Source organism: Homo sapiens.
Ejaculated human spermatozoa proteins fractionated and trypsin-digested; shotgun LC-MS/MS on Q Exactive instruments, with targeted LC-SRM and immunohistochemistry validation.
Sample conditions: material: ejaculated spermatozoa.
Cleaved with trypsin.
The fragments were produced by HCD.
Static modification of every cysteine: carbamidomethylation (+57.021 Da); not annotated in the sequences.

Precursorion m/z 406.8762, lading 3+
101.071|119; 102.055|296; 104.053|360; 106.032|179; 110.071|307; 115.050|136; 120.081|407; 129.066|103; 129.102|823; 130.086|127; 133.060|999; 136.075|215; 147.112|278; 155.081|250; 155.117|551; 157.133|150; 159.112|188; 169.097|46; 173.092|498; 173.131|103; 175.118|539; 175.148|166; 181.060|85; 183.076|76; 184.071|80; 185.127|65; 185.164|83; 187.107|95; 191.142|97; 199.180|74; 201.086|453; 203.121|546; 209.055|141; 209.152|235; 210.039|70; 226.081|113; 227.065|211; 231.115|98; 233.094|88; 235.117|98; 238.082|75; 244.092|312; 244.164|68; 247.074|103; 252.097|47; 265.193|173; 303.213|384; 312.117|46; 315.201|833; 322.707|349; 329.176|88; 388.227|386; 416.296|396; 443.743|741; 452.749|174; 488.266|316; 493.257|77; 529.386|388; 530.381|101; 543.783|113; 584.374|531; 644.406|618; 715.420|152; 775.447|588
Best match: DQAEMDLIKR [99%]
Chemical formula: C50H87N15O18S
Error: -0.5 ppm
Share of listed intensity explained: 37%
Backbone bonds with an ion: 8 of 9
Source protein: Dynein axonemal heavy chain 3 (DNAH3, Q8TD57)
Species: Homo sapiens
Neutral mass: 1217.607 Da
Ions assigned:
101.071|119 Q immonium; 102.055|296 E immonium; 104.053|360 M immonium; 106.032|179 ?; 110.071|307 ?; 115.050|136 ?; 120.081|407 ?; 129.066|103 ?; 129.102|823 ?; 130.086|127 ?; 133.060|999 ?; 136.075|215 ?; 147.112|278 ?; 155.081|250 ?; 155.117|551 ?; 157.133|150 ?; 159.112|188 ?; 169.097|46 ?; 173.092|498 ?; 173.131|103 ?; 175.118|539 y1; 175.148|166 ?; 181.060|85 ?; 183.076|76 ?; 184.071|80 ?; 185.127|65 ?; 185.164|83 ?; 187.107|95 ?; 191.142|97 ?; 199.180|74 ?; 201.086|453 ?; 203.121|546 ?; 209.055|141 ?; 209.152|235 ?; 210.039|70 ?; 226.081|113 b2-H2O; 227.065|211 b2-NH3; 231.115|98 ?; 233.094|88 ?; 235.117|98 ?; 238.082|75 ?; 244.092|312 b2; 244.164|68 ?; 247.074|103 ?; 252.097|47 ?; 265.193|173 y4++; 303.213|384 y2; 312.117|46 ?; 315.201|833 ?; 322.707|349 y5++; 329.176|88 ?; 388.227|386 y6++; 416.296|396 y3; 443.743|741 y7-H2O++; 452.749|174 y7++; 488.266|316 y8++; 493.257|77 ?; 529.386|388 ?; 530.381|101 ?; 543.783|113 y9-NH3++; 584.374|531 ?; 644.406|618 y5; 715.420|152 ?; 775.447|588 y6